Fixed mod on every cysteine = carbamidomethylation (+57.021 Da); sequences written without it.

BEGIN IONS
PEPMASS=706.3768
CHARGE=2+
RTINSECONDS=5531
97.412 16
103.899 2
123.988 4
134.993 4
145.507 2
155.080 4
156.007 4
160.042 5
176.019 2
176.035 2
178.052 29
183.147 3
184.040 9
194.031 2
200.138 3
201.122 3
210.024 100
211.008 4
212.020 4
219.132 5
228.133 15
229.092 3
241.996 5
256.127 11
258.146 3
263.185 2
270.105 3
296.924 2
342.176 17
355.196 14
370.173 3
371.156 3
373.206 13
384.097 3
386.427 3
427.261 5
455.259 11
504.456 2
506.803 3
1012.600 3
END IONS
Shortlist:
* INNLIENIDPGTV: 80%
* none of these: 20%
Neutral mass: 1410.739 Da
Matched peaks: 219.132 = y2 +TV, 373.206 = y4 +PG, 228.133 = b2 +IN, 342.176 = b3 +N, 455.259 = b4 +L, 201.122 = y2-H2O, 258.146 = y3-H2O, 355.196 = y4-H2O, 200.138 = a2, 427.261 = a4, 256.127 = PGT internal, 270.105 = DPG internal, 371.156 = DPGT internal

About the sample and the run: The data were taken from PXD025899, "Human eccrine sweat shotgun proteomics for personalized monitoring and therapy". This one is from Homo sapiens. Recorded for this sample: run type: pooled QC. The digesting enzyme was trypsin. MS/MS on Q Exactive Plus, fragmentation by HCD.